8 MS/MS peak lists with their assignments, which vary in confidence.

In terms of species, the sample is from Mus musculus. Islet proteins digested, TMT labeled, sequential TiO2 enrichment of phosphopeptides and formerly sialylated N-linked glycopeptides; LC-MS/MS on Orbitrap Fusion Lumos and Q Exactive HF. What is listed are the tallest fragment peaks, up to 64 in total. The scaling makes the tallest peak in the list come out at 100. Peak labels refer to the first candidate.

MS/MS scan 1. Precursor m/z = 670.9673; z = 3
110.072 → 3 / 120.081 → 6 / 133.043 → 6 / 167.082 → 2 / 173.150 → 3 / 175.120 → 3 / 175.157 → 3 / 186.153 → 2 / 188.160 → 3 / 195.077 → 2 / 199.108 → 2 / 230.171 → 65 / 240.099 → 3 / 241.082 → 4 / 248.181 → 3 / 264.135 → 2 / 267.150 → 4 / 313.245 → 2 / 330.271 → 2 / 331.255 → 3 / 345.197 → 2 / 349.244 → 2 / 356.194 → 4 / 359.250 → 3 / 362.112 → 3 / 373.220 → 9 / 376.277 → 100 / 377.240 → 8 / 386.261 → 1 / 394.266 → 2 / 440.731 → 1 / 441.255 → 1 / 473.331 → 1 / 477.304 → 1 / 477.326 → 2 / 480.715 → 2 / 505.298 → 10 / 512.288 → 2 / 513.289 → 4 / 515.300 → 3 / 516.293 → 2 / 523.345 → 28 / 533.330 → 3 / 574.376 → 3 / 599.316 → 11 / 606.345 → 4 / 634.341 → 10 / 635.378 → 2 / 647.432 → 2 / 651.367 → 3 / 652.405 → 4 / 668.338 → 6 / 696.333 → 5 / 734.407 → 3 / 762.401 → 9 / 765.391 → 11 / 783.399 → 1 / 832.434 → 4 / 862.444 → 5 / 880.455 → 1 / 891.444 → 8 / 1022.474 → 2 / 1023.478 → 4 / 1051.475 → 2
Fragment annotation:
y1+ +R: 175.120
y3+ +PT: 373.220
y5+ +PE: 599.316
y8++ +PPS(+79.97): 480.715
b1+ +(+229.16)-F: 377.240
b2+ +Q: 505.298
b3+ +E: 634.341
b4+ +Q: 762.401
b5+ +E: 891.444
b6+ +C(+57.02): 1051.475
y3-NH3+: 356.194
y6-H3PO4+: 668.338
y7-H3PO4+: 765.391
y8-H3PO4+: 862.444
y9-H3PO4+: 1022.474
a1+: 349.244
a2+: 477.304
a3+: 606.345
a4+: 734.407
a6+: 1023.478
int. PPS(+79.97): 362.112
F immonium: 120.081
C(cam) immonium: 133.043
tag ion: 230.171
Sequence: (+229.16)-FQEQEC(+57.02)PPS(+79.97)PEPTR (0.99)
PTMs: a TMT 6/10/11-plex tag on the N-terminus, carbamidomethylation on C6 and phosphorylation on S9
Intensity explained: 47%
Taxon: Mus musculus
Neutral mass: 2009.880 Da

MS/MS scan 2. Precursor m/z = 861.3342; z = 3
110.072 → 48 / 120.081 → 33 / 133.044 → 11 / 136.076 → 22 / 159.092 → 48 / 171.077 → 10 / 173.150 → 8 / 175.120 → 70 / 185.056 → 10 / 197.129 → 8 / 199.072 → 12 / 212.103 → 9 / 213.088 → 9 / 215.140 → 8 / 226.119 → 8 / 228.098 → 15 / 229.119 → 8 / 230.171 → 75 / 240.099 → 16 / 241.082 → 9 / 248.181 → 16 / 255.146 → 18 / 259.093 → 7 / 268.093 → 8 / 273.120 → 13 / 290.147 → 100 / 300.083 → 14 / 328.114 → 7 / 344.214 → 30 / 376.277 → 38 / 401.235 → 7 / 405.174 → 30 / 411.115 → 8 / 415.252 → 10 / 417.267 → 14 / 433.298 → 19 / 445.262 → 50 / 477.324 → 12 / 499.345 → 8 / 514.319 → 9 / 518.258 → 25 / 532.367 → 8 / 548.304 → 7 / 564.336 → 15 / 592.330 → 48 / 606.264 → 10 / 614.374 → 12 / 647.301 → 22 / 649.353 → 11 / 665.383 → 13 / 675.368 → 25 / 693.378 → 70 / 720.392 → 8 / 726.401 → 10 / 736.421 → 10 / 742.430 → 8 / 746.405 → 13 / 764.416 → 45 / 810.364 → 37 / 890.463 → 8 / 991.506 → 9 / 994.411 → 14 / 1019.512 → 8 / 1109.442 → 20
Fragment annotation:
y1+ +R: 175.120
y2+ +D: 290.147
y3+ +D: 405.174
y4+ +I: 518.258
y5+ +E: 647.301
y6+ +Y: 810.364
b1+ +(+229.16)-N: 344.214
b2+ +T: 445.262
b3+ +F: 592.330
b4+ +T: 693.378
b5+ +A: 764.416
y2-NH3+: 273.120
y8-H3PO4+: 994.411
y9-H3PO4+: 1109.442
b4-H2O+: 675.368
b5-H2O+: 746.405
b7-H3PO4+: 1019.512
a2+: 417.267
a3+: 564.336
a4+: 665.383
a5+: 736.421
int. ID: 229.119
int. EE-H2O: 241.082
int. EE: 259.093
F immonium: 120.081
Y immonium: 136.076
W immonium: 159.092
tag ion: 230.171
Sequence: (+229.16)-NTFTAWS(+79.97)EEDS(+79.97)DYEIDDR (0.99)
PTMs: a TMT 6/10/11-plex tag on the N-terminus, phosphorylation on S7 and phosphorylation on S11
Intensity explained: 67%
Taxon: Mus musculus
Neutral mass: 2580.981 Da

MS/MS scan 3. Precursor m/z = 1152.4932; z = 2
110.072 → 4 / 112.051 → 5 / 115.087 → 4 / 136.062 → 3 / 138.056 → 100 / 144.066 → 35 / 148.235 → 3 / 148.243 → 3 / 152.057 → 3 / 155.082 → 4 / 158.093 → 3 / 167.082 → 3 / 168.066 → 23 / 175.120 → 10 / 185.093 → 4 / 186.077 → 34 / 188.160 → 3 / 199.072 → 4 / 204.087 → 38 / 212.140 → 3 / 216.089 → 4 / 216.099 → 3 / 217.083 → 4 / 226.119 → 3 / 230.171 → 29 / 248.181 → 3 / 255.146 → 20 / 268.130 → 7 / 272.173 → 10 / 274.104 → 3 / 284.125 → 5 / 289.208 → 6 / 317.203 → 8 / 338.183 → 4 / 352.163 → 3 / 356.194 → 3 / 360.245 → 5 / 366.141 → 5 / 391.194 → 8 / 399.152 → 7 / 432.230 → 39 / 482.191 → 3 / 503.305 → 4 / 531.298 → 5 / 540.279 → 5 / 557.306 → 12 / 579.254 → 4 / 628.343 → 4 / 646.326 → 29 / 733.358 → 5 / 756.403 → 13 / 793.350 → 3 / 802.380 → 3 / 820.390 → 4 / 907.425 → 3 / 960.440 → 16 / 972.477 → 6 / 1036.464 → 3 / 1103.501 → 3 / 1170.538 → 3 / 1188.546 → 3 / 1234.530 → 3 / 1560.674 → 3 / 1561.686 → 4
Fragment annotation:
y1+ +R: 175.120
y2+ +P: 272.173
y5+ +PST: 557.306
y6+ +A: 628.343
y8+ +GA: 756.403
y10+ +SE: 972.477
b1+ +(+229.16)-S: 317.203
b2+ +D: 432.230
b3+ +V: 531.298
b4+ +D: 646.326
b5+ +S: 733.358
b6+ +S: 820.390
b7+ +S: 907.425
b8+ +E: 1036.464
y1-NH3+: 158.093
y2-NH3+: 255.146
y3-NH3+: 356.194
y5-NH3+: 540.279
y12-H3PO4+: 1170.538
y16-H3PO4+: 1560.674
b6-H2O+: 802.380
b10-H3PO4+: 1234.530
a1+: 289.208
a3+: 503.305
precursor-H3PO4++: 1103.501
int. SEG: 274.104
tag ion: 230.171
y16-H3PO4+ isotope: 1561.686
Sequence: (+229.16)-SDVDSSSES(+79.97)ESEGAAPSTPR (0.95)
PTMs: a TMT 6/10/11-plex tag on the N-terminus and phosphorylation on S9
Intensity explained: 40%
Taxon: Mus musculus
Neutral mass: 2302.972 Da

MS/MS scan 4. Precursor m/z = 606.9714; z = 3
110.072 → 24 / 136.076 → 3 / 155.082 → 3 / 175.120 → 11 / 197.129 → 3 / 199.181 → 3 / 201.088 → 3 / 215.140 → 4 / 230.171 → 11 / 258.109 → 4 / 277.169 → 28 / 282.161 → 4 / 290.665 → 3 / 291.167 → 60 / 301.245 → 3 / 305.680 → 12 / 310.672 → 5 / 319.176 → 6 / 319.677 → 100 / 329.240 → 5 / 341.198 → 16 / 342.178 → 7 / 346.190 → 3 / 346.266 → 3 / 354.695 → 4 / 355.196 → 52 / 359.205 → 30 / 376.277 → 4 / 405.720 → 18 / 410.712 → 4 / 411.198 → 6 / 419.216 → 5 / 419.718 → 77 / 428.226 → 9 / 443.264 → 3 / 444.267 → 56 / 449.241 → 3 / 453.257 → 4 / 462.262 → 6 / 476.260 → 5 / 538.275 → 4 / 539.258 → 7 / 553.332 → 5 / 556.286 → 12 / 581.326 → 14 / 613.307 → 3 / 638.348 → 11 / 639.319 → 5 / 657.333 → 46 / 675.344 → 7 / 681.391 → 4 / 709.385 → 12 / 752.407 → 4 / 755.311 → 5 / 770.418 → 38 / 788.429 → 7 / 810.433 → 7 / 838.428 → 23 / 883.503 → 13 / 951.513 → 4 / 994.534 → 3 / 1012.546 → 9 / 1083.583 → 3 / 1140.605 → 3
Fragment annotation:
y1+ +R: 175.120
y3+ +PS: 359.205
y6+ +TQS(+79.97): 755.311
b1+ +(+229.16)-V: 329.240
b2+ +D: 444.267
b3+ +H: 581.326
b3++: 291.167
b4+ +G: 638.348
b4++: 319.677
b5+ +A: 709.385
b5++: 355.196
b6+ +E: 838.428
b6++: 419.718
b7+ +I: 951.513
b7++: 476.260
y3-H2O+: 341.198
y3-NH3+: 342.178
y4-H3PO4+: 428.226
y5-H3PO4+: 556.286
y6-H3PO4+: 657.333
y7-H3PO4+: 770.418
y8-H3PO4+: 883.503
y9-H3PO4+: 1012.546
y10-H3PO4+: 1083.583
y11-H3PO4+: 1140.605
b3-H2O++: 282.161
b4-H2O++: 310.672
b5-H2O++: 346.190
b6-H2O++: 410.712
a1+: 301.245
a3+: 553.332
a5+: 681.391
a6+: 810.433
int. IT-H2O: 197.129
int. AE: 201.088
int. IT: 215.140
int. GAE: 258.109
H immonium: 110.072
tag ion: 230.171
Sequence: (+229.16)-VDHGAEIITQS(+79.97)PSR (0.98)
PTMs: a TMT 6/10/11-plex tag on the N-terminus and phosphorylation on S11
Intensity explained: 82%
Taxon: Mus musculus
Neutral mass: 1817.892 Da

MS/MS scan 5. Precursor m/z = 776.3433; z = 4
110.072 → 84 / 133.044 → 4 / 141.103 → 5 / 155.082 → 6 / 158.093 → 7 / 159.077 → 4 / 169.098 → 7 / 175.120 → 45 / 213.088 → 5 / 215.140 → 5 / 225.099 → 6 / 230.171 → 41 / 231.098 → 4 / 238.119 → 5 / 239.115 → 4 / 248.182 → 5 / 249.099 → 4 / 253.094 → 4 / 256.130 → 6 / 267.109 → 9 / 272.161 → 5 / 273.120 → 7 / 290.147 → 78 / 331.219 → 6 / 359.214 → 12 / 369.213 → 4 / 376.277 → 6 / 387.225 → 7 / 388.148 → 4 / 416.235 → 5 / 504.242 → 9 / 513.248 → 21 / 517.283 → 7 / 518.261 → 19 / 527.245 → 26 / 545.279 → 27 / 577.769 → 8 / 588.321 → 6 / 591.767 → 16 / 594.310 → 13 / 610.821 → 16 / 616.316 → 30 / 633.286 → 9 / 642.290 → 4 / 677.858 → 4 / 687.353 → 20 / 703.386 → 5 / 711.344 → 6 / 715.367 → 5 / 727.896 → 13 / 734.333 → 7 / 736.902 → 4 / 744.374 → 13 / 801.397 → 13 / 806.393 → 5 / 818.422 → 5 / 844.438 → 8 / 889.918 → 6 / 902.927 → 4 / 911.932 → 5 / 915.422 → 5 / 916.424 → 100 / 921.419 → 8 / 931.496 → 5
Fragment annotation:
y1+ +R: 175.120
y2+ +D: 290.147
y4+ +ID: 518.261
y5+ +D: 633.286
y6+ +T: 734.333
y8++ +K(+229.16)E: 610.821
b1+ +(+229.16)-E: 359.214
b2+ +G: 416.235
b3+ +E: 545.279
b4+ +A: 616.316
b5+ +A: 687.353
b6+ +G: 744.374
b7+ +G: 801.397
b8+ +D: 916.424
b9++ +H: 527.245
b10++ +E: 591.767
b11++ +T: 642.290
y1-NH3+: 158.093
y2-NH3+: 273.120
y3-NH3+: 388.148
y14-H3PO4++: 911.932
a1+: 331.219
a3+: 517.283
a4+: 588.321
int. ET-H2O: 213.088
int. DH-CO: 225.099
int. ET: 231.098
int. HE-CO: 239.115
int. HE-H2O: 249.099
int. DH: 253.094
int. HE: 267.109
int. DK(+229.16)ET: 703.386
H immonium: 110.072
tag ion: 230.171
Sequence: (+229.16)-EGEAAGGDHETES(+79.97)TSDK(+229.16)ETDIDDR (0.45) or (+229.16)-EGEAAGGDHETESTS(+79.97)DK(+229.16)ETDIDDR (0.30) or (+229.16)-EGEAAGGDHETEST(+79.97)SDK(+229.16)ETDIDDR (0.20)
The doubt is over which residue is modified.
Taxon: Mus musculus
Neutral mass: 3101.344 Da

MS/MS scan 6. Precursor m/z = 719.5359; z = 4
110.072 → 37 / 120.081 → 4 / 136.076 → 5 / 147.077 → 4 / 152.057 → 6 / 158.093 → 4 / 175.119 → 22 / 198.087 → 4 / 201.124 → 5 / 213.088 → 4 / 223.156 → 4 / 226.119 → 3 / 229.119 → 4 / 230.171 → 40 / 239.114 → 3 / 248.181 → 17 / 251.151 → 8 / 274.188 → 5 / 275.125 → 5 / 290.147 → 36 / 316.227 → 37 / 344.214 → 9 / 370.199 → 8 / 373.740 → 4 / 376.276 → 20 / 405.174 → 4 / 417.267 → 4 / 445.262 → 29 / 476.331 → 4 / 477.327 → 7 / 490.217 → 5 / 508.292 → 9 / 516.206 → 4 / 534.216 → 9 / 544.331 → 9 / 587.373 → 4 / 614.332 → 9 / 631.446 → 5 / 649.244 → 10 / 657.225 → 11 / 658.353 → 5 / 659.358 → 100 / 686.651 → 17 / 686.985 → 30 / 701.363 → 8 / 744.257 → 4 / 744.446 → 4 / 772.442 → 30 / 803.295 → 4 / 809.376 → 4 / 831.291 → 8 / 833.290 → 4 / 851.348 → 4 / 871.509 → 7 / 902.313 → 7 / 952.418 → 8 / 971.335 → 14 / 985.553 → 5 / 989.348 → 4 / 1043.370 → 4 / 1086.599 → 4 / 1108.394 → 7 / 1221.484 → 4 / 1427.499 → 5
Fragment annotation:
y1+ +R: 175.119
y2+ +D: 290.147
y3+ +D: 405.174
y4+ +E: 534.216
y5+ +D: 649.244
b1+ +(+229.16)-N: 344.214
b2+ +T: 445.262
b3+ +V: 544.331
b4+ +D: 659.358
b5+ +L: 772.442
b6+ +V: 871.509
b7+ +N: 985.553
b8+ +T: 1086.599
y1-NH3+: 158.093
y4-H2O+: 516.206
y7-H3PO4+: 833.290
a2+: 417.267
a5+: 744.446
int. TV: 201.124
int. HL-CO: 223.156
int. DL: 229.119
int. TH: 239.114
int. HL: 251.151
int. HH: 275.125
int. NTHH: 490.217
H immonium: 110.072
tag ion: 230.171
Sequence: (+229.16)-NTVDLVNTHHLHS(+79.97)S(+79.97)S(+79.97)DDEDDR (0.95)
PTMs: a TMT 6/10/11-plex tag on the N-terminus, phosphorylation on S13, phosphorylation on S14 and phosphorylation on S15
Intensity explained: 57%
Taxon: Mus musculus
Neutral mass: 2874.114 Da

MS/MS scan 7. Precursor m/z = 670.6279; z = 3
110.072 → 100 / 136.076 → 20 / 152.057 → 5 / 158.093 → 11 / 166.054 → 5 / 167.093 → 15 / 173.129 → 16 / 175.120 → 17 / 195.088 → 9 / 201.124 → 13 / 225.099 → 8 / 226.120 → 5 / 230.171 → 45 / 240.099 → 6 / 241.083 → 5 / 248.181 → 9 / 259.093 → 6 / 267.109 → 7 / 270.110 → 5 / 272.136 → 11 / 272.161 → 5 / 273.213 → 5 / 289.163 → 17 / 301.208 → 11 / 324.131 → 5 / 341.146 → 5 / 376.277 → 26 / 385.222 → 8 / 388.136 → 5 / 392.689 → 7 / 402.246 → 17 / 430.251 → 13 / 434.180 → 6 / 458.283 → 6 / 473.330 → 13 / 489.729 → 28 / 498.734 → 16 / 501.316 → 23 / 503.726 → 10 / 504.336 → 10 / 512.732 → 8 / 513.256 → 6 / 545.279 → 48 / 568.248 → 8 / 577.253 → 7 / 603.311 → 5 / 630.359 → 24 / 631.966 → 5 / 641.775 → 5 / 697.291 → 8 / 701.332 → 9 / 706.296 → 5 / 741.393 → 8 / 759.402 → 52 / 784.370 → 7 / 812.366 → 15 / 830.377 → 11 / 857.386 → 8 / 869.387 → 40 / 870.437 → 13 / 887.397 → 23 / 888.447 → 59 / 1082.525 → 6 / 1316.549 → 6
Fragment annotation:
y1+ +R: 175.120
y3+ +GG: 289.163
y4+ +L: 402.246
y5+ +V: 501.316
y6+ +E: 630.359
y7+ +E: 759.402
y8+ +E: 888.447
y9++ +H: 513.256
y10+ +G: 1082.525
b1+ +(+229.16)-A: 301.208
b2+ +E: 430.251
b3+ +D: 545.279
y1-NH3+: 158.093
y3-NH3+: 272.136
y4-NH3+: 385.222
y7-H2O+: 741.393
y8-H2O+: 870.437
b5-H3PO4+: 701.332
b6-H3PO4+: 830.377
b7-H3PO4+: 887.397
b8-H3PO4++: 512.732
b9-H3PO4++: 577.253
b10-H3PO4++: 641.775
b11-H3PO4++: 706.296
b13-H3PO4++: 812.366
b15-H3PO4++: 869.387
a1+: 273.213
int. GH-CO: 167.093
int. GH: 195.088
int. EE-H2O: 241.083
int. EE: 259.093
int. HE: 267.109
int. EGH: 324.131
int. EEE: 388.136
H immonium: 110.072
tag ion: 230.171
Sequence: (+229.16)-AEDSS(+79.97)EGHEEEVLGGR (0.55) or (+229.16)-AEDS(+79.97)SEGHEEEVLGGR (0.40)
The doubt is over which residue is modified.
Taxon: Mus musculus
Neutral mass: 2008.862 Da

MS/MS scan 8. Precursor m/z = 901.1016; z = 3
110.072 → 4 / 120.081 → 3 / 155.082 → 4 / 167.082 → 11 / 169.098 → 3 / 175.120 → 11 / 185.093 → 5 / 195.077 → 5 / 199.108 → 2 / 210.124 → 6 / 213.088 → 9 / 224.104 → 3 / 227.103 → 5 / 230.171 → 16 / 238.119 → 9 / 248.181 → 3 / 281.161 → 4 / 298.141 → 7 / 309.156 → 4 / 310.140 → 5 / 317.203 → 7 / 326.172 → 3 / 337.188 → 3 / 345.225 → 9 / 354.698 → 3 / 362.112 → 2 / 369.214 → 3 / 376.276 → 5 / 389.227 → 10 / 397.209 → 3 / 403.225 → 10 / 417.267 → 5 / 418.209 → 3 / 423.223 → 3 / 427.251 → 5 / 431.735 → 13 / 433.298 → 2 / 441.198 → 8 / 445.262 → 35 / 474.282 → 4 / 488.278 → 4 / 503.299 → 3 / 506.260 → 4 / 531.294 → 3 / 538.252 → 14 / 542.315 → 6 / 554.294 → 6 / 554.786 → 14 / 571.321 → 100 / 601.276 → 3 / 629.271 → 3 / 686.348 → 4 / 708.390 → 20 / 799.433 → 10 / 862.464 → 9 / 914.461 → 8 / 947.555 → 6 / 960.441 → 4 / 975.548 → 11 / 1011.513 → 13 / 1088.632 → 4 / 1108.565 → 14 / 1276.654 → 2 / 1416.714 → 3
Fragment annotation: nothing assigned
Sequence: no peptide assigned
Neutral mass: 2700.283 Da